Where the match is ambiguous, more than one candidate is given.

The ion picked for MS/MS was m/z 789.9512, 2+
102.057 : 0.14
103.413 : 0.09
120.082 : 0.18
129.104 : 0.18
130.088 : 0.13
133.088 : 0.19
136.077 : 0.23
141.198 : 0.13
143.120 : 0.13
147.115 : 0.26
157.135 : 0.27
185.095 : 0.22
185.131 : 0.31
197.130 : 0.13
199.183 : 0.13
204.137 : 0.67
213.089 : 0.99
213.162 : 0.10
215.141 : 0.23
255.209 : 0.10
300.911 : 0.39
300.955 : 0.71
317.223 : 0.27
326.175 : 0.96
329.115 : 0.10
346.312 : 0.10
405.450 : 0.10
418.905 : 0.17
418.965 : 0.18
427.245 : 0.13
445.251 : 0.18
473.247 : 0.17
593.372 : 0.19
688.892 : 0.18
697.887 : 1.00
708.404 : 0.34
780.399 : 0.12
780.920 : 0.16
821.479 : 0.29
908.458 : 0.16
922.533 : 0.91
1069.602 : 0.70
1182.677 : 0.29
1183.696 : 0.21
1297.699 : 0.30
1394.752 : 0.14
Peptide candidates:
  LAPDLFTLDYLIGK - 99%
Modifications: none; Precursor mass error: +11.0 ppm; Explained intensity: 72%; Bond coverage: 11 of 13; Protein's organism: Leuconostoc gelidum; Neutral mass: 1577.888 Da
Identified fragments: y12++ (697.887), internal PD (213.089), internal PDL (326.175), y8 (922.533), y9 (1069.602), y2 (204.137), y6 (708.404), b2 (185.131), y11 (1297.699), y7 (821.479), y10 (1182.677), a2 (157.135), y3 (317.223), y1 (147.115), internal TL (215.141), imm(Y) (136.077), internal PD-CO (185.095), y5 (593.372), y1-H2O (129.104), imm(F) (120.082), y12-H2O++ (688.892), internal PDLF (473.247), y12 (1394.752), y1-NH3 (130.088), internal TL-H2O (197.130)

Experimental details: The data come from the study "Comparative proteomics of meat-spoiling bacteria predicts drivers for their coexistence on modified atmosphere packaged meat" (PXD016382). Sample details: material: bacterial cells; medium: meat simulation medium; time: exponential growth phase. Proteolytic enzyme: trypsin. These are HCD spectra acquired on Q Exactive HF-X.